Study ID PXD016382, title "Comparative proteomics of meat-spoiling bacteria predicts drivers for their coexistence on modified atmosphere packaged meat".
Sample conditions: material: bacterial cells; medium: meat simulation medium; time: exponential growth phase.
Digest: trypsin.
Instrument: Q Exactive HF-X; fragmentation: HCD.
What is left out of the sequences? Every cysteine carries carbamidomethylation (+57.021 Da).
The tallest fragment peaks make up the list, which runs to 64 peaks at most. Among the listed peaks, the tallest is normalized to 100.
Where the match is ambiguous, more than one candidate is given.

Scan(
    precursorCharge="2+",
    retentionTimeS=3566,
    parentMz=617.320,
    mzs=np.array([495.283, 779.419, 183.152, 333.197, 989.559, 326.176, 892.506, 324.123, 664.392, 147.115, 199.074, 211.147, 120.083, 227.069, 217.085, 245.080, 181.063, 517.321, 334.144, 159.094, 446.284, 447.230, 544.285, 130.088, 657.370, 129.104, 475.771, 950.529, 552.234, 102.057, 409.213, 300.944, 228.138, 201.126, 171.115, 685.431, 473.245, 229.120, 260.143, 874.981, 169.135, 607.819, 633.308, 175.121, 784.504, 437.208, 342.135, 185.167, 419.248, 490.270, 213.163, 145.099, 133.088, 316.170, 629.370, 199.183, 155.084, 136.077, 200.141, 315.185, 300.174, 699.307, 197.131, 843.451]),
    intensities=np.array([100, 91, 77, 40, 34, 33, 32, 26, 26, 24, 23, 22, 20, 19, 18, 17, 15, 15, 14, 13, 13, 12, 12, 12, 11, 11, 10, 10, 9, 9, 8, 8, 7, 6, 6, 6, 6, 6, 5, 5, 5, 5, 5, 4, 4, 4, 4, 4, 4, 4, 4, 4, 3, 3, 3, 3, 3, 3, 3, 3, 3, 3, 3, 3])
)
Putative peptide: EDPIDFALWK
Estimated probability: 99%
Modifications: none
Calculated mass: 1232.6077 Da
Bond coverage: 8 of 9
Observed mass: 1232.625 Da
Order not fixed by the main ion series: E1-D2
Peaks accounted for:
  495.283 y8++
  779.419 y6
  183.152 int PI-CO
  333.197 y2
  989.559 y8
  326.176 int DPI
  892.506 y7
  324.123 b3-H2O
  664.392 y5
  147.115 y1
  211.147 int PI
  120.083 imm. F
  227.069 b2-H2O
  217.085 a2
  245.080 b2
  517.321 y4
  334.144 int DFA
  159.094 imm. W
  446.284 y3
  447.230 int IDFA
  544.285 y9-NH3++
  130.088 y1-NH3
  657.370 int PIDFAL
  129.104 y1-H2O
  552.234 b5-H2O
  102.057 a1
  201.126 int ID-CO
  473.245 int PIDF
  229.120 int ID
  437.208 b4-H2O
  342.135 b3
  316.170 y2-NH3
  315.185 y2-H2O
  300.174 int LW
  699.307 b6-H2O